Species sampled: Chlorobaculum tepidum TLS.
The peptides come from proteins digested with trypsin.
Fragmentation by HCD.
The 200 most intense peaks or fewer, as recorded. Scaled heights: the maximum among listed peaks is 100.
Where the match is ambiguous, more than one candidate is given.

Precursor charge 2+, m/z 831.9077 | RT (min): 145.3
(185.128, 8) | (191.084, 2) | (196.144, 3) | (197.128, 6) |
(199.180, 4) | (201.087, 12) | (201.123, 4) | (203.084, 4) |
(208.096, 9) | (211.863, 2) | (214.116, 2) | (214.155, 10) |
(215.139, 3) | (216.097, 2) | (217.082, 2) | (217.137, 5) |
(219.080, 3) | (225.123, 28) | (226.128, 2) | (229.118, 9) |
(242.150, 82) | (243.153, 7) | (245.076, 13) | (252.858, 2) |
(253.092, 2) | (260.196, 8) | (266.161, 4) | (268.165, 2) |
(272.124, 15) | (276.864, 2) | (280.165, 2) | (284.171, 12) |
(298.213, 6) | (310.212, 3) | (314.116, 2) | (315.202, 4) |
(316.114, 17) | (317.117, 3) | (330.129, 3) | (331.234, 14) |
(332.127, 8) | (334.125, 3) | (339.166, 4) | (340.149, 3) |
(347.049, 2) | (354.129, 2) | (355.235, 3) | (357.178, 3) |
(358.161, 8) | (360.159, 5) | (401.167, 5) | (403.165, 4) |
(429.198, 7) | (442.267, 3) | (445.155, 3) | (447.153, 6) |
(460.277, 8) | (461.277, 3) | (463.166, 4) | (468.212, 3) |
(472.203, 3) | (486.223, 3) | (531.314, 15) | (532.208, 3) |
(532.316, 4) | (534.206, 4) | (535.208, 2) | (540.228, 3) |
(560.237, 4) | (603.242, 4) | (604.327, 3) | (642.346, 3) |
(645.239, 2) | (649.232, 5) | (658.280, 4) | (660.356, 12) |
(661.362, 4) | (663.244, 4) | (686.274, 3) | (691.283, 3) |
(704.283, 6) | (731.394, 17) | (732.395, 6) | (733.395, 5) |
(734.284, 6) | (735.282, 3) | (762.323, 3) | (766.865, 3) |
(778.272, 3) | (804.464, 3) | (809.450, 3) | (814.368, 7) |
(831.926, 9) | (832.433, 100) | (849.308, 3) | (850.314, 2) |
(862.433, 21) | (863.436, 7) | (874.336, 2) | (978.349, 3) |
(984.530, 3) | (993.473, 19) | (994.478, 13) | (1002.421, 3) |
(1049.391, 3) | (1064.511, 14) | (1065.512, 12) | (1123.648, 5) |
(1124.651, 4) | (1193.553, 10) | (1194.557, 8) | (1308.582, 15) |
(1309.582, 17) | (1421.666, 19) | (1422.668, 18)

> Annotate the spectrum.
260.196 = y2 +LK, 331.234 = y3 +A, 460.277 = y4 +E, 531.314 = y5 +A, 660.356 = y6 +E, 731.394 = y7 +A, 862.433 = y8 +M, 993.473 = y9 +M, 1064.511 = y10 +A, 1193.553 = y11 +E, 1308.582 = y12 +D, 1421.666 = y13 +I, 242.150 = b2 +LQ, 355.235 = b3 +I, 442.267 = y4-H2O, 642.346 = y6-H2O, 225.123 = b2-NH3, 214.155 = a2, 185.128 = int. AL, 201.087 = int. EA, 201.123 = int. ID-CO, 203.084 = int. AM, 217.082 = int. DE-CO, 229.118 = int. ID, 245.076 = int. DE, 272.124 = int. AEA, 314.116 = int. EAM-H2O, 316.114 = int. DEA, 330.129 = int. EAE, 332.127 = int. EAM, 334.125 = int. AMM, 340.149 = int. IDE-H2O, 357.178 = int. QID, 358.161 = int. IDE, 401.167 = int. AEAE, 403.165 = int. MAEA, 429.198 = int. IDEA, 447.153 = int. DEAM, 463.166 = int. EAMM, 486.223 = int. QIDE, 226.128 = b2-NH3 M+1, 243.153 = b2 M+1, 317.117 = int. DEA M+1, 461.277 = y4 M+1, 532.316 = y5 M+1, 661.362 = y6 M+1, 732.395 = y7 M+1, 733.395 = y7 M+2, 863.436 = y8 M+1, 994.478 = y9 M+1, 1065.512 = y10 M+1, 1194.557 = y11 M+1, 1309.582 = y12 M+1, 1422.668 = y13 M+1

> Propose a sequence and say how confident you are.
LQIDEAMMAEAEALK, 99%